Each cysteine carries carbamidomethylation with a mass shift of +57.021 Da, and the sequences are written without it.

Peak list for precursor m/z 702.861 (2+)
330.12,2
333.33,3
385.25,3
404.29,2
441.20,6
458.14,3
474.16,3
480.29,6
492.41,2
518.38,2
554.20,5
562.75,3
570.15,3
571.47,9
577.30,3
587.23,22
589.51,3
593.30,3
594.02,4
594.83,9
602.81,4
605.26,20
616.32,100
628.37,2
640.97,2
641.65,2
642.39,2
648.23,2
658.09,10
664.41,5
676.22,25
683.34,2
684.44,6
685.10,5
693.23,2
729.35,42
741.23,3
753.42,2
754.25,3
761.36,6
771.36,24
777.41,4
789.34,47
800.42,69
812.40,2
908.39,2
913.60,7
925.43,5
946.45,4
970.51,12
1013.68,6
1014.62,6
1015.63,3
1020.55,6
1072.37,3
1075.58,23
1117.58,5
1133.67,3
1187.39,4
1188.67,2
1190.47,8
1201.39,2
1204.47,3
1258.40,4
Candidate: AESFGIAIPDWAK (secure, 99%)
Molecular formula: C66H97N15O19 | Share of listed intensity explained: 66% | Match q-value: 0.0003 | Stretches of unproven order: A1-E2, P9-D10, W11-K13
Annotated peaks: y3 +WAK = 404.29, y5 +PD = 616.32, y6 +I = 729.35, y7 +A = 800.42, y8 +I = 913.60, y9 +G = 970.51, y10 +F = 1117.58, y11 2+ +S = 602.81, b6 = 605.26, b7 +A = 676.22, b8 +I = 789.34, b5-H2O = 474.16, b6-H2O = 587.23, b8-H2O = 771.36, a6 = 577.30, a8 = 761.36

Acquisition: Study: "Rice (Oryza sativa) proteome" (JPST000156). The material is from Oryza sativa. Conditions of this sample: material: undifferentiated cultured cells; extract: tryptic digest. Enzyme used for proteolysis: trypsin. Acquisition instrument: LTQ Orbitrap. Fragment tolerance: 0.5 m/z.